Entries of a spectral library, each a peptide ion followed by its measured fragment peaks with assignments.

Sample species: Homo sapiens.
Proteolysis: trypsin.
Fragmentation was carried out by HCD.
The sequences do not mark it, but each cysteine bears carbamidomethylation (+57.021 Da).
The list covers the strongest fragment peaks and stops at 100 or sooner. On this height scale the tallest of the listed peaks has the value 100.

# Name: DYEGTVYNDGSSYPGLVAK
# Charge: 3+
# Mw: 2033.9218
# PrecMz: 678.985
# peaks
101.072 8, 102.056 8 imm. E, 119.050 3
120.081 5, 129.103 11 y1-H2O+, 130.065 3
130.087 6 y1-NH3+, 136.076 87 imm. Y, 142.123 4
143.118 6 int(GL-CO), 147.113 15 y1+, 155.082 6 int(PG)
159.113 4 y3++, 169.134 4, 171.113 3 int(GL)
173.129 6, 183.114 4, 185.093 3
187.109 3, 187.145 100, 191.082 3
201.125 10 y2-NH3+, 211.108 3, 215.140 40
218.151 15 y2+, 223.108 9, 229.120 7
230.078 6 int(ND), 233.093 5, 235.146 5
240.136 7 int(GTV-H2O), 243.135 5, 251.104 91 a2+
258.146 4 int(GTV), 261.088 4 b2-H2O+, 268.167 11 int(PGL)
270.108 4 int(EGT-H2O), 278.115 6 int(YN), 279.098 24 b2+
288.119 3 int(EGT), 292.693 19 y6++, 298.178 7
300.119 3, 316.189 6, 317.221 10 y3+
323.173 3, 339.241 8, 341.183 5
341.221 3 int(GLVA), 344.183 10, 356.182 4
367.235 9 int(PGLV), 369.178 6, 374.224 3 y7++
376.115 3, 393.142 7 int(YND), 408.144 8 b3+
411.263 3, 438.273 8 int(PGLVA), 443.249 4
465.164 3 b4+, 487.328 6 y5+, 497.217 3
532.242 4, 548.204 10 b5-H2O+, 566.208 4 b5+
572.292 3, 584.379 79 y6+, 599.317 3
599.825 3, 608.341 5, 608.837 8
614.336 9, 614.836 18, 615.830 3
619.272 4, 647.269 12 b6-H2O+, 665.277 4 b6+
685.387 3, 714.416 4, 728.888 4
729.404 4, 747.446 13 y7+, 787.404 3
793.417 6, 793.918 7, 810.333 4 b7-H2O+
834.478 15 y8+, 900.485 8, 902.446 3
921.509 8 y9+, 978.529 10 y10+, 979.547 5
1093.551 9 y11+, 1198.630 3, 1207.589 4 y12+
1215.645 4, 1216.674 9, 1227.673 5
1228.667 10
//
Chance of being right: 0.99

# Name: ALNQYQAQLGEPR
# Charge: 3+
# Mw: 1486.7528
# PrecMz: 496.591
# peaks
120.081 2, 129.066 8, 130.086 3
132.077 7, 136.076 20 imm. Y, 140.082 2
155.081 2, 157.133 33 a2+, 158.092 2 y1-NH3+
175.119 10 y1+, 181.097 4, 183.076 4
185.128 13 b2+, 187.071 4 int(GE), 197.128 8
200.103 13 int(QA), 201.087 3, 204.134 3
209.055 2, 212.139 2, 215.138 6
226.082 8, 228.134 3 int(LN), 243.108 26 int(NQ)
255.145 22 y2-NH3+, 272.171 98 y2+, 273.139 5
275.102 2, 281.653 3, 286.165 3 y5++
292.128 10 int(QY), 295.650 2, 299.171 7 b3+
311.134 3, 316.197 8, 317.216 2
341.186 7 y6-H2O++, 351.165 3, 359.679 7
361.148 2, 363.166 5 int(YQA), 366.176 2
372.118 2, 389.144 3, 395.197 4
401.215 4 y3+, 403.161 6, 406.172 9 int(NQY)
410.201 5 b4-NH3+, 420.188 2 int(QYQ), 423.198 4
427.229 17 b4+, 440.736 2 y8-H2O++, 458.235 100 y4+
474.190 3, 477.211 2, 480.280 2
491.225 2 int(QYQA), 500.179 2, 517.201 3
534.231 5 int(NQYQ), 538.263 2, 545.277 4
551.316 7, 556.241 3, 562.302 4
571.319 80 y5+, 573.253 5, 573.334 2
574.269 2, 586.295 2 y10-H2O++, 588.241 3
590.292 16 b5+, 605.264 5, 607.320 5
680.359 3, 681.367 4 y6-H2O+, 682.351 19 y6-NH3+
699.377 23 y6+, 701.331 6, 702.325 3
718.349 11 b6+, 735.377 8, 750.342 2
751.401 9, 753.386 5 y7-NH3+, 755.356 2
770.414 26 y7+, 772.354 5 b7-NH3+, 773.371 2
789.387 6 b7+, 864.424 2, 881.444 4 y8-NH3+
898.472 7 y8+, 900.430 4, 917.444 3 b8+
1061.530 8 y9+, 1222.576 9, 1224.569 2
1487.756 6 precursor+
//
Chance of being right: 0.99

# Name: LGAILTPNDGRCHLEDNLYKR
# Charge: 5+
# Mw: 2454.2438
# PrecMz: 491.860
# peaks
101.072 12, 102.056 7 imm. E, 110.072 55 imm. H
115.087 6, 119.050 5, 120.081 92
121.405 5, 125.108 6, 129.066 7
129.103 100, 130.066 48, 130.087 20
132.081 5, 136.076 61 imm. Y, 142.123 9
143.118 22 a2+, 147.113 27, 157.097 7
157.134 31, 159.078 6, 159.092 42
167.082 6, 169.134 43, 170.060 24
171.113 46 b2+, 173.129 12, 175.119 89 y1+
183.150 70, 185.128 6, 185.165 7
187.144 20, 197.128 47, 199.181 34
201.124 10, 211.144 40, 215.139 26
223.622 8, 227.176 6, 233.166 7
239.114 7, 242.150 42 b3+, 253.165 19
267.107 7, 270.191 6, 272.168 7
288.574 6, 289.186 6, 296.281 6
301.665 5, 310.212 5, 315.203 9
324.698 5, 327.240 8 a4+, 349.185 6
355.234 12 b4+, 385.245 6, 402.272 7
405.178 8, 416.819 6, 419.175 11
442.285 71, 446.239 43, 456.283 7
461.729 7, 466.274 11 y3+, 519.754 7
533.268 24, 540.238 9, 559.257 7
569.278 6, 572.372 9, 597.749 11
614.315 9, 614.852 10, 629.636 50 y15+++
663.314 10 y16+++, 673.314 8, 673.425 97
679.883 7, 693.401 33 y5+, 699.330 7
780.883 25 y12++, 786.505 44, 808.428 22 y6+
813.347 9, 838.407 8 y13++, 883.557 11
886.915 11 y14-NH3++, 895.418 22 y14++, 926.426 10
937.470 23 y7+, 943.950 31 y15++, 1050.558 7 y8+
//
Chance of being right: 0.90

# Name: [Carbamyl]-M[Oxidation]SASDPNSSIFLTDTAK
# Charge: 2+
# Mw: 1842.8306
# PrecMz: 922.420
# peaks
120.081 5 imm. F, 124.007 2, 129.103 2 y1-H2O+
130.087 2 y1-NH3+, 135.078 2, 136.076 3
147.113 2 y1+, 159.077 2 int(SA), 163.053 3 a1+
169.134 6, 175.119 6, 187.108 3
188.702 2, 189.005 2, 191.048 35 b1+
197.129 19, 201.123 4 y2-NH3+, 212.102 6 int(PN)
215.103 3, 217.964 3, 218.647 2
233.059 4, 243.043 6, 260.070 19 b2-H2O+
261.053 6, 266.993 3, 278.081 16 b2+
279.098 3, 282.181 3, 286.085 5
288.102 3, 290.145 4, 296.197 27
299.136 4 int(PNS), 304.096 19, 314.081 4
315.048 3, 319.198 5 y3+, 321.181 4
331.107 29 b3-H2O+, 332.090 7, 343.119 4
349.116 12 b3+, 361.134 6 int(SASD), 365.217 15
376.149 28, 383.229 12, 401.111 4
411.223 5, 431.167 3, 434.226 14 y4+
447.238 6, 449.521 4, 461.203 5
475.215 30, 478.301 5, 481.235 4
501.539 3, 535.272 24 y5+, 546.292 12
572.235 4, 574.287 18, 638.333 5 y12-H2O++
638.837 5 y12-NH3++, 643.367 13, 647.336 17 y12++
648.351 22 y6+, 759.392 5, 795.426 45 y7+
878.435 26, 904.404 29, 905.427 29
906.410 6, 908.503 12 y8+, 995.543 13 y9+
1082.577 18 y10+, 1275.631 6, 1293.667 100 y12+
1397.666 4, 1408.687 19 y13+, 1495.732 26 y14+
1653.787 7 y16+, 1654.804 16
//
Chance of being right: 0.99

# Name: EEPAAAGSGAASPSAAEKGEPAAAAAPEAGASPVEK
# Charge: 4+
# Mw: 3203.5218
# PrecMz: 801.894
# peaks
129.103 3 y1-H2O+, 141.103 4 int(PA-CO), 143.082 4 int(AA)
147.113 6 y1+, 169.098 9 int(PA), 199.108 11 int(EP-CO)
227.103 24 int(EP), 231.098 3 a2+, 240.135 19 int(PAA)
241.083 3 b2-H2O+, 258.146 2 y2-H2O+, 259.093 9 b2+
272.173 2, 276.157 3 y2+, 298.142 19 int(EPA)
311.172 6 int(PAAA), 338.135 2 b3-H2O+, 338.712 7
355.161 2 int(GEPA), 371.182 3, 382.209 3 int(PAAAA)
409.172 7 b4-H2O+, 421.192 3, 426.201 3 int(PEAGA)
431.195 3, 472.281 20 y4+, 473.278 4
480.209 10 b5-H2O+, 483.747 3 y10-H2O++, 491.220 3
492.756 100 y10++, 498.220 8 b5+, 505.254 3
528.274 12 y11++, 540.767 6, 551.249 6 b6-H2O+
559.307 8 y5+, 560.275 6, 569.262 12 b6+
583.951 7, 584.291 12, 602.298 2
607.963 3, 625.332 2, 630.350 3 y6+
646.639 3, 654.321 3, 669.367 3 y7-H2O+
676.416 9, 687.370 23 y7+, 720.351 2
723.337 2, 732.830 8, 733.327 9
741.344 3, 742.355 3, 747.348 2
753.348 3, 753.860 3, 755.861 16
758.412 28 y8+, 759.405 7, 770.337 8 b9+
827.400 4, 839.902 3, 841.374 7 b10+
862.420 2, 863.914 2, 866.422 2
875.437 11, 884.898 10 b20++, 887.453 12 y9+
888.441 2, 896.441 2, 912.412 8 b11+
928.432 3, 946.456 7, 968.941 8 b22++
981.425 4 b12-H2O+, 982.472 3, 984.504 93 y10+
999.437 7 b12+, 1004.463 3 b23++, 1004.967 8
1009.496 6, 1031.984 3, 1035.462 3
1039.980 3 b24++, 1055.531 10 y11+, 1080.522 7
1103.546 3 y24++, 1111.019 3 b26++, 1151.553 6
1167.565 3, 1222.604 3, 1238.589 3
1269.128 2, 1309.624 3 y30-H2O++, 1510.726 2
2724.799 2
//
Chance of being right: 0.99

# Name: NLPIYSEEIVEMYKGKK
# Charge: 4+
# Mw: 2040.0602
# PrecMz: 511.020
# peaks
101.071 4, 102.056 29 imm. E, 107.049 2
110.072 34, 119.049 4, 120.081 47
126.055 3, 127.087 3, 129.066 5
129.093 4, 129.102 100 y1-H2O+, 130.050 4
130.066 4, 130.087 20 y1-NH3+, 136.065 4
136.076 80 imm. Y, 138.092 4, 140.143 5
141.102 10, 142.110 4, 143.118 3
147.113 24 y1+, 154.050 3, 155.082 3
155.118 18, 157.097 3, 157.133 13
159.076 3, 159.092 7, 169.098 3
171.077 3, 171.150 2, 173.128 11
175.119 26, 183.114 19, 183.149 49
185.165 16, 186.123 4, 187.144 8
189.087 5, 197.128 9, 199.072 3
199.181 4, 200.139 62 a2+, 201.123 11
207.112 3, 211.144 27, 213.160 3
215.140 19, 217.082 8, 221.127 3
223.110 3, 226.155 2, 227.176 3
228.134 13 b2+, 229.118 14, 233.093 3
237.123 4, 240.135 3, 243.135 4
249.160 10, 251.102 2, 259.092 5
260.198 3, 261.091 3, 288.200 3
292.165 11, 307.237 3, 314.217 10 y3-H2O+
325.188 18 b3+, 328.113 3 int(SEE-H2O), 332.229 10 y3+
342.199 3 int(EIV), 346.123 9 int(SEE), 347.204 3
360.156 3 int(VEM), 374.209 2 int(PIY), 433.230 8 y7-H2O++
438.269 3 b4+, 442.738 2, 443.228 4
460.324 5 y4+, 474.312 3, 491.771 13 y8++
548.320 2 y9++, 570.479 3, 590.290 3
608.318 3, 611.422 3, 623.385 11 y5+
647.837 2, 684.436 3, 719.328 4 int(PIYSEE)
754.426 16 y6+, 865.463 4 y7-H2O+, 869.736 2
883.471 22 y7+, 913.542 3, 982.538 16 y8+
1726.566 3
//
Chance of being right: 0.99